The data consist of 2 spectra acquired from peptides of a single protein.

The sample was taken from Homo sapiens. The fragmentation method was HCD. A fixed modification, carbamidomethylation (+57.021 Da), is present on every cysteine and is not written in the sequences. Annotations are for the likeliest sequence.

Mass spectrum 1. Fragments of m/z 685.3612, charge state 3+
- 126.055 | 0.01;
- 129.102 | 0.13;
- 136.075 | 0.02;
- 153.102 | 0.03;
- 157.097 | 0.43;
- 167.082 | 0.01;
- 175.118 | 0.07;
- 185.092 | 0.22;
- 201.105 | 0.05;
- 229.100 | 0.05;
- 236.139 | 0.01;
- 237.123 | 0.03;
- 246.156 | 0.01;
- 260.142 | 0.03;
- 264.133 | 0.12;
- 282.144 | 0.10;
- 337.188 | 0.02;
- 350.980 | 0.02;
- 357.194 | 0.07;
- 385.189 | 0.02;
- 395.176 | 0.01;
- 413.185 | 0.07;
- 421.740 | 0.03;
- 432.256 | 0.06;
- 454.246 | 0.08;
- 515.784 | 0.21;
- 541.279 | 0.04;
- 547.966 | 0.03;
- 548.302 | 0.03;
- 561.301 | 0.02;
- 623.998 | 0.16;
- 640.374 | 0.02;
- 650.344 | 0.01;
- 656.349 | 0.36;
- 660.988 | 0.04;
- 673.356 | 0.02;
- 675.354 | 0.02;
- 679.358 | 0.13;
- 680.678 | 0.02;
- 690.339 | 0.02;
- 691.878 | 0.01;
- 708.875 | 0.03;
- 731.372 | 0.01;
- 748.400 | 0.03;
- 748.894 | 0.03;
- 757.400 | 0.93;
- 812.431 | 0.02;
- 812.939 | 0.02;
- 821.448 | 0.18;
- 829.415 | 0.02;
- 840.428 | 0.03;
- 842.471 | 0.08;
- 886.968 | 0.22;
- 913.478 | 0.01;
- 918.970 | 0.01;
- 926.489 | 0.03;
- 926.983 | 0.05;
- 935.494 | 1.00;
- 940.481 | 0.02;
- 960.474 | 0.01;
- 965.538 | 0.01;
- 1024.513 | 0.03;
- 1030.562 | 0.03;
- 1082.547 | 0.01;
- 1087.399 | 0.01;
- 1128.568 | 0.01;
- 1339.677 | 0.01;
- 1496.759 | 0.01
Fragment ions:
- y1 +R, 175.118
- y4 +TGV, 432.256
- y5 +E, 561.301
- y6 +E, 690.339
- y9 +AIR, 1030.562
- y9++, 515.784
- y13++, 708.875
- y14++ +P, 757.400
- y15++ +K, 821.448
- y16++ +M, 886.968
- y17++ +P, 935.494
- y17+++, 623.998
- b2 +SP, 185.092
- b3 +P, 282.144
- b4 +M, 413.185
- b5 +K, 541.279
- b10, 1024.513
- b18++, 940.481
- y7-NH3, 829.415
- y10-NH3, 1128.568
- y12-H2O++, 656.349
- y14-NH3, 1496.759
- y14-H2O++, 748.400
- y14-NH3++, 748.894
- y15-NH3++, 812.939
- y17-H2O++, 926.489
- y17-NH3++, 926.983
- b2-H2O, 167.082
- b3-H2O, 264.133
- b4-H2O, 395.176
- a2, 157.097
- a4, 385.189
- precursor-H2O+++, 679.358
- PM-CO internal, 201.105
- PM internal, 229.100
- MK internal, 260.142
- PMK internal, 357.194
- PPMK internal, 454.246
Rank 1: SPPMKPSALDAIREETGVR [very strong]

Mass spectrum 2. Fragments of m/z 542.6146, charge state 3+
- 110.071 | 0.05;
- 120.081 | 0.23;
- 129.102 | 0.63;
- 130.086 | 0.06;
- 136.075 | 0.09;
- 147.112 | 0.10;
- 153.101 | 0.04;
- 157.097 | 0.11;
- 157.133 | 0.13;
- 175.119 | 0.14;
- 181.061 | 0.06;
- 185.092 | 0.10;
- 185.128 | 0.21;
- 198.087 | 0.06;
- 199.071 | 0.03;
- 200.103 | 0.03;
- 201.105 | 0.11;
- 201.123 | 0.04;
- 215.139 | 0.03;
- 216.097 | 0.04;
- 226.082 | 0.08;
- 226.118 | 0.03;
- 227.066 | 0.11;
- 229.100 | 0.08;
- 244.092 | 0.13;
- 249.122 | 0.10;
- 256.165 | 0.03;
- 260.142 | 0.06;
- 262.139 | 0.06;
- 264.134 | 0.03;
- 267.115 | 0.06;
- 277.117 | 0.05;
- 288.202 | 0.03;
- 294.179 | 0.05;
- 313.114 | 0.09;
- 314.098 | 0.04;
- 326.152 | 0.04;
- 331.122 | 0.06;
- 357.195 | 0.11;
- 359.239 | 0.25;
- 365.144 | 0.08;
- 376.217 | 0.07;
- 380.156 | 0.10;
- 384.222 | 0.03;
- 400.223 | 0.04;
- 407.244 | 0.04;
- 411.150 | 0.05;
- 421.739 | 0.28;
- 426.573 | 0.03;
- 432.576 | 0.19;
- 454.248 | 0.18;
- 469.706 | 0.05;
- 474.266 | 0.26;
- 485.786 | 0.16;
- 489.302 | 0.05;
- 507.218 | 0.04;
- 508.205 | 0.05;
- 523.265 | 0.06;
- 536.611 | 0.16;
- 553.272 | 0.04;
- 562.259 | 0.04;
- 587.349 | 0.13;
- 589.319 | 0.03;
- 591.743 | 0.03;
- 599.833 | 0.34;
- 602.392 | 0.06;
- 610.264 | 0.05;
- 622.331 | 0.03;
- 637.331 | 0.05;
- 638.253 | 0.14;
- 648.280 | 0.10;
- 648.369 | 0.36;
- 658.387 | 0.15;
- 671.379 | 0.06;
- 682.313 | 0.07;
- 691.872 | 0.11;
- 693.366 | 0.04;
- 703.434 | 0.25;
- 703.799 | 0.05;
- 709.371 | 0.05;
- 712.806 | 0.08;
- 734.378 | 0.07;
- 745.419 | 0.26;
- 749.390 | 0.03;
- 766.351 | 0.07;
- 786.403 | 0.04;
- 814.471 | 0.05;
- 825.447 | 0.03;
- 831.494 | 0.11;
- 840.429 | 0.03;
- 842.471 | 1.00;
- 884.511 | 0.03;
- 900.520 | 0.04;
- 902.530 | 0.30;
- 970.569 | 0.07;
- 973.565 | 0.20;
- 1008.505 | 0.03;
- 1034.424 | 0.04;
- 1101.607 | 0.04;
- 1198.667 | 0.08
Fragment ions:
- y1 +R, 175.119
- y2 +I, 288.202
- y3 +A, 359.239
- y4 +D, 474.266
- y5 +L, 587.349
- y5++, 294.179
- y6 +A, 658.387
- y7 +S, 745.419
- y8 +P, 842.471
- y8++, 421.739
- y9 +K, 970.569
- y9++, 485.786
- y10 +M, 1101.607
- y11 +P, 1198.667
- y11++, 599.833
- y12+++ +P, 432.576
- y13++ +S, 691.872
- y14++ +D, 749.390
- b2 +QD, 244.092
- b3 +S, 331.122
- y8-NH3, 825.447
- b2-H2O, 226.082
- b2-NH3, 227.066
- b3-H2O, 313.114
- b3-NH3, 314.098
- b4-NH3, 411.150
- b5-H2O, 507.218
- b5-NH3, 508.205
- b6-H2O, 638.253
- b7-H2O, 766.351
- a2, 216.097
- precursor-H2O+++, 536.611
- SP-CO internal, 157.097
- AL-CO internal, 157.133
- SP internal, 185.092
- AL internal, 185.128
- PM-CO internal, 201.105
- PM internal, 229.100
- MK internal, 260.142
- PPM internal, 326.152
- PMK internal, 357.195
- KPSA internal, 384.222
- PPMK internal, 454.248
Rank 1: QDSPPMKPSALDAIR [very strong]

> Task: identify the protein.
Reticulon-1 (RTN1, Q16799).

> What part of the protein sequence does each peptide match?
QDSPPMKPSALDAIR (485-499), SPPMKPSALDAIREETGVR (487-505).

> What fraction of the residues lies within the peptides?
They cover 3% of the protein, 21 of its 776 residues.